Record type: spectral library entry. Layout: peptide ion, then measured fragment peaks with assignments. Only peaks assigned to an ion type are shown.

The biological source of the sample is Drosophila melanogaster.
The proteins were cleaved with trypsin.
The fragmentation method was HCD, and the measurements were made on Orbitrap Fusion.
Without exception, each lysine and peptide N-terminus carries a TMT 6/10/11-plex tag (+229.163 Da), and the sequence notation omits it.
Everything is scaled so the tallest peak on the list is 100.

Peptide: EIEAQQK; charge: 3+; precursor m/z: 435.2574
200.103 4 AQ internal
230.170 42 whole tag
244.157 5 y2-17^2+
331.217 13 a1
359.212 62 b1
376.275 62 y1
444.301 18 a2
472.296 65 b2
486.322 5 y2-18
487.306 30 y2-17
504.333 39 y2
573.343 20 a3
583.327 4 b3-18
601.338 100 b3
615.365 23 y3-17
632.392 3 y3
644.380 6 a4
654.364 3 b4-18
672.375 20 b4
Certainty: 99%

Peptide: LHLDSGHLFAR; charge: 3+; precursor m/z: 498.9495
158.092 7 y1-17
167.093 10 GH-28 internal
175.119 33 y1
195.087 9 GH internal
223.155 15 HL-28 internal
229.129 12 y2-17
230.170 29 whole tag
240.660 24 b2^2+
246.156 10 y2
251.150 17 HL internal
282.119 14 SGH internal
315.259 21 a1
322.187 27 y5^2+
343.254 67 b1
354.715 28 b4^2+
376.197 9 y3-17
393.224 56 y3
394.213 8 y7^2+
395.203 6 SGHL internal
397.146 7 DSGH internal
417.737 6 b6-18^2+
452.318 22 a2
480.313 100 b2
495.271 11 b7^2+
506.308 93 y4
593.397 11 b3
643.367 18 y5
700.389 19 y6
708.424 38 b4
787.421 37 y7
795.456 12 b5
824.482 6 a6
834.467 10 b6-18
852.477 35 b6
902.448 35 y8
1015.531 11 y9
Certainty: 99%

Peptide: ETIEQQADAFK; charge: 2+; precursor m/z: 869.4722
230.170 100 whole tag
331.217 26 a1
359.212 51 b1
376.275 55 y1
432.264 14 a2
442.249 6 b2-18
460.259 61 b2
523.343 30 y2
545.349 19 a3
555.333 6 b3-18
573.343 34 b3
594.380 77 y3
674.391 11 a4
702.386 50 b4
709.407 22 y4
780.444 25 y5
802.450 8 a5
830.444 29 b5
860.967 11 p-17^2+
891.475 6 y6-17
908.502 14 y6
930.508 7 a6
958.503 22 b6
1019.535 8 y7-17
1029.539 10 b7
1036.560 10 y7
1144.566 32 b8
1165.603 13 y8
1215.603 9 b9
1216.606 10 b9 13C
Certainty: 99%

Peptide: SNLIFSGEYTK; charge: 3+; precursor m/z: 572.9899
120.081 39 immonium F
136.075 28 immonium Y
230.170 58 whole tag
317.201 9 b1
376.275 62 y1
431.244 32 b2
477.322 64 y2
516.333 32 a3
544.328 100 b3
629.417 11 a4
640.385 43 y3
657.412 78 b4
804.480 17 b5
826.450 13 y5
913.481 13 y6
948.533 9 b7
1077.574 10 b8
Certainty: 99%